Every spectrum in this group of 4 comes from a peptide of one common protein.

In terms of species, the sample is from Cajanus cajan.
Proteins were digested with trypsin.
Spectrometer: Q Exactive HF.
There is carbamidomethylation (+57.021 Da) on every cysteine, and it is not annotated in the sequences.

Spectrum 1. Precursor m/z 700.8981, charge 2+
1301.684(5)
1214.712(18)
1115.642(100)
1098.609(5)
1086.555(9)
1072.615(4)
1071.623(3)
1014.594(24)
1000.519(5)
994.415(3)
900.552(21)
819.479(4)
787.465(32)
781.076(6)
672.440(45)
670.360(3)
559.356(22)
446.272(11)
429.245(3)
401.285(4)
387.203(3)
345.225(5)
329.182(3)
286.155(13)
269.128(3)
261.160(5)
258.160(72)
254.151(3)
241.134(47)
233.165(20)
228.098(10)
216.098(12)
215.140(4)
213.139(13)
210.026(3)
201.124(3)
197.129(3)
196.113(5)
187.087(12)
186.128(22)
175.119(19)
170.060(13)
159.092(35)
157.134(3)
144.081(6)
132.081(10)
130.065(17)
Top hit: WVTNLDLLTGLR
Estimated confidence: 0.99
Close rivals: -
Annotated peaks:
| m/z | ion |
|---|---|
| 175.119 | y(1) |
| 345.225 | y(3) |
| 446.272 | y(4) |
| 559.356 | y(5) |
| 672.440 | y(6) |
| 787.465 | y(7) |
| 900.552 | y(8) |
| 1014.594 | y(9) |
| 1115.642 | y(10) |
| 1214.712 | y(11) |
| 286.155 | b(2) |
| 387.203 | b(3) |
| 429.245 | y(4)-17 |
| 1098.609 | y(10)-17 |
| 258.160 | a(2) |
| 197.129 | internal-LT-18 |
| 201.124 | internal-VT |
| 215.140 | internal-LT |
| 216.098 | internal-TN |
| 329.182 | internal-TNL |
| 159.092 | immonium W |

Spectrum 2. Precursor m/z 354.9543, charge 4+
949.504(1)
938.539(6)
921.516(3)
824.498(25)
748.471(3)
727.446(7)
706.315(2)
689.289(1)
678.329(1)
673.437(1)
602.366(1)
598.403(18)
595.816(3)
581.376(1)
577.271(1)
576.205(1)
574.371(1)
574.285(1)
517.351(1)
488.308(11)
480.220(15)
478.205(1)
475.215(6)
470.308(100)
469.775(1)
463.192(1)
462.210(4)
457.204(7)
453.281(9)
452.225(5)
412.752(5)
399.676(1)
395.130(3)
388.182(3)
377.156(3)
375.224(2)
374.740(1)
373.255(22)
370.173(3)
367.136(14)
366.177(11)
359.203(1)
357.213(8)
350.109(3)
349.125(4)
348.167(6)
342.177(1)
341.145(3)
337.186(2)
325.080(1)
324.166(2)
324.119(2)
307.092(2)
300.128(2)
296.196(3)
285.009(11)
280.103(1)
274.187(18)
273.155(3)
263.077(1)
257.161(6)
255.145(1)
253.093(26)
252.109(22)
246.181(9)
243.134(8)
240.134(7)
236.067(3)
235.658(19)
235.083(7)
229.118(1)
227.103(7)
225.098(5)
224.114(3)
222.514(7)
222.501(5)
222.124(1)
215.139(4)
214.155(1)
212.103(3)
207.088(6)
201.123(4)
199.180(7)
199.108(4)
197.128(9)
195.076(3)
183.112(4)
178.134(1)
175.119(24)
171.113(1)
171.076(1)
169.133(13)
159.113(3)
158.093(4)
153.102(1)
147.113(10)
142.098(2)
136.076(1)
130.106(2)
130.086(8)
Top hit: ILDHNPEKPVVR
Estimated confidence: 0.99
Close rivals: -
Annotated peaks:
| m/z | ion |
|---|---|
| 175.119 | y(1) |
| 274.187 | y(2) |
| 373.255 | y(3) |
| 470.308 | y(4) |
| 235.658 | y(4)^2 |
| 598.403 | y(5) |
| 727.446 | y(6) |
| 824.498 | y(7) |
| 412.752 | y(7)^2 |
| 938.539 | y(8) |
| 469.775 | y(8)^2 |
| 359.203 | y(9)^3 |
| 595.816 | y(10)^2 |
| 240.134 | b(4)^2 |
| 158.093 | y(1)-17 |
| 257.161 | y(2)-17 |
| 453.281 | y(4)-17 |
| 581.376 | y(5)-17 |
| 921.516 | y(8)-17 |
| 199.180 | a(2) |
| 169.133 | internal-PV-28 |
| 197.128 | internal-PV |
| 199.108 | internal-PE-28 |
| 201.123 | internal-LD-28 |
| 212.103 | internal-NP |
| 224.114 | internal-HN-28 |
| 225.098 | internal-DH-28 |
| 227.103 | internal-PE |
| 229.118 | internal-LD |
| 252.109 | internal-HN |
| 253.093 | internal-DH |
| 296.196 | internal-PVV |
| 341.145 | internal-NPE |
| 366.177 | internal-LDH |
| 367.136 | internal-DHN |
| 478.205 | internal-HNPE |
| 480.220 | internal-LDHN |
Apparently also in the isolation window: KGSDSVLEVK (3+, m/z 354.53): y(1) 147.113, y(2) 246.181, b(3) 273.155, y(3) 375.224, b(4) 388.182, b(5) 475.215, y(4) 488.308, b(6) 574.285

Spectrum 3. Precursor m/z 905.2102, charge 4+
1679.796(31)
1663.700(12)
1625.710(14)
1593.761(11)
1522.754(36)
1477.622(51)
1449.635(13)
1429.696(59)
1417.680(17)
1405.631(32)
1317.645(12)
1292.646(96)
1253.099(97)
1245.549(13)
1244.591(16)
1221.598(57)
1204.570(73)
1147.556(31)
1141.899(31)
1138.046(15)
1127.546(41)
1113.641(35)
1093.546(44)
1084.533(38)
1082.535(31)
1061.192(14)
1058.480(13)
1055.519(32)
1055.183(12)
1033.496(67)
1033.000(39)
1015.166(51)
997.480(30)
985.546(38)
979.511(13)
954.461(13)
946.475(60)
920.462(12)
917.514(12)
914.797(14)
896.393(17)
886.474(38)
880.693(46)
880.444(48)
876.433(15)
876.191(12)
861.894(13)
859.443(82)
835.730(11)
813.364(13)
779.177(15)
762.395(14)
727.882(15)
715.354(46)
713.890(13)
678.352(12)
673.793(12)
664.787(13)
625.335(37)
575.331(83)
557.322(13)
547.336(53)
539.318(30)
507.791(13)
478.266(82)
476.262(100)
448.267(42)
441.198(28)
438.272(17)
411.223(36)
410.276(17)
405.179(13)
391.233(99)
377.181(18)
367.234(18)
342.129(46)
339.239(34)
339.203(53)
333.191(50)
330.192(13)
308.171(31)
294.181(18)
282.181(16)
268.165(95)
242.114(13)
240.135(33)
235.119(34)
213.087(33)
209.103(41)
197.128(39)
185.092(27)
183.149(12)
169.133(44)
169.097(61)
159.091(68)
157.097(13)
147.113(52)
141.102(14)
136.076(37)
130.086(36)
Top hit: VPAVAHPLAEKPDEVASNISYHAQFSPHFSPFK
Estimated confidence: 0.98
Close rivals: -
Annotated peaks:
| m/z | ion |
|---|---|
| 147.113 | y(1) |
| 294.181 | y(2) |
| 391.233 | y(3) |
| 478.266 | y(4) |
| 625.335 | y(5) |
| 762.395 | y(6) |
| 859.443 | y(7) |
| 946.475 | y(8) |
| 1093.546 | y(9) |
| 1221.598 | y(10) |
| 1292.646 | y(11) |
| 1429.696 | y(12) |
| 715.354 | y(12)^2 |
| 1679.796 | y(14) |
| 997.480 | y(17)^2 |
| 1033.000 | y(18)^2 |
| 1082.535 | y(19)^2 |
| 1204.570 | y(21)^2 |
| 1253.099 | y(22)^2 |
| 835.730 | y(22)^3 |
| 1015.166 | y(27)^3 |
| 1084.533 | y(29)^3 |
| 880.444 | y(32)^4 |
| 197.128 | b(2) |
| 268.165 | b(3) |
| 367.234 | b(4) |
| 438.272 | b(5) |
| 575.331 | b(6) |
| 985.546 | b(10) |
| 1113.641 | b(11) |
| 557.322 | b(11)^2 |
| 727.882 | b(14)^2 |
| 920.462 | b(26)^3 |
| 130.086 | y(1)-17 |
| 1138.046 | y(20)-18^2 |
| 1244.591 | y(22)-17^2 |
| 169.133 | a(2) |
| 339.239 | a(4) |
| 410.276 | a(5) |
| 547.336 | a(6) |
| 141.102 | internal-PA-28 |
| 169.097 | internal-PA |
| 209.103 | internal-AH |
| 213.087 | internal-PD |
| 235.119 | internal-HP |
| 282.181 | internal-PLA |
| 308.171 | internal-VAH |
| 339.203 | internal-PAVA |
| 342.129 | internal-PDE |
| 411.223 | internal-PLAE |
| 441.198 | internal-PDEV |
| 476.262 | internal-PAVAH |
| 539.318 | internal-PLAEK |
| 136.076 | immonium Y |
| 880.693 | y(32)^4 isotope |
| 1033.496 | y(18)^2 isotope |
Apparently also in the isolation window: SPGYYDGRYWTMWK (2+, m/z 905.41): b(2) 185.092, b(3) 242.114, y(2) 333.191, b(4) 405.179, b(8) 896.393, y(8) 1127.546, y(10) 1405.631, b(12) 1477.622, y(12) 1625.710, b(13) 1663.700

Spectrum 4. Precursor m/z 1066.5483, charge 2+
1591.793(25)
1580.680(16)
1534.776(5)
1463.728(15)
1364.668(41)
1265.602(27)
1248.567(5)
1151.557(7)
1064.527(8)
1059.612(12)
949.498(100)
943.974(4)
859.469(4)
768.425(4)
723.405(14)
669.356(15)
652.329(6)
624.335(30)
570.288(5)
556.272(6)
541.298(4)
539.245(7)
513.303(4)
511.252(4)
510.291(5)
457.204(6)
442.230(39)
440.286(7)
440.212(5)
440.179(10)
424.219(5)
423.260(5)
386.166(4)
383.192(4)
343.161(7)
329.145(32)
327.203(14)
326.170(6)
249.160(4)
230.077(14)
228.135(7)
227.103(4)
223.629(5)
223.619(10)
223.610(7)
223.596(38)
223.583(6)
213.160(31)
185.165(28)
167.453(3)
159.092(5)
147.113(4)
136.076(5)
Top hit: LVNDVGAVVNSDPEVNSYLK
Estimated confidence: 0.99
Close rivals: -
Annotated peaks:
| m/z | ion |
|---|---|
| 147.113 | y(1) |
| 423.260 | y(3) |
| 510.291 | y(4) |
| 624.335 | y(5) |
| 723.405 | y(6) |
| 949.498 | y(8) |
| 1064.527 | y(9) |
| 1151.557 | y(10) |
| 1265.602 | y(11) |
| 1364.668 | y(12) |
| 1463.728 | y(13) |
| 1534.776 | y(14) |
| 1591.793 | y(15) |
| 213.160 | b(2) |
| 327.203 | b(3) |
| 442.230 | b(4) |
| 541.298 | b(5) |
| 669.356 | b(7) |
| 768.425 | b(8) |
| 1248.567 | y(11)-17 |
| 424.219 | b(4)-18 |
| 652.329 | b(7)-17 |
| 185.165 | a(2) |
| 513.303 | a(5) |
| 227.103 | internal-PE |
| 228.135 | internal-VGA |
| 230.077 | internal-ND |
| 326.170 | internal-PEV |
| 329.145 | internal-VND |
| 343.161 | internal-EVN |
| 386.166 | internal-NDVG |
| 440.212 | internal-PEVN |
| 136.076 | immonium Y |

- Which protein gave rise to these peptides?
  Alpha-1,4 glucan phosphorylase (KK1_015613, A0A151SZD7).

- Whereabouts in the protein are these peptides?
  VPAVAHPLAEKPDEVASNISYHAQFSPHFSPFK (19-51), ILDHNPEKPVVR (433-444), WVTNLDLLTGLR (516-527), LVNDVGAVVNSDPEVNSYLK (630-649).

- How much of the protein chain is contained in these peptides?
  77 of 842 amino acid residues (9%).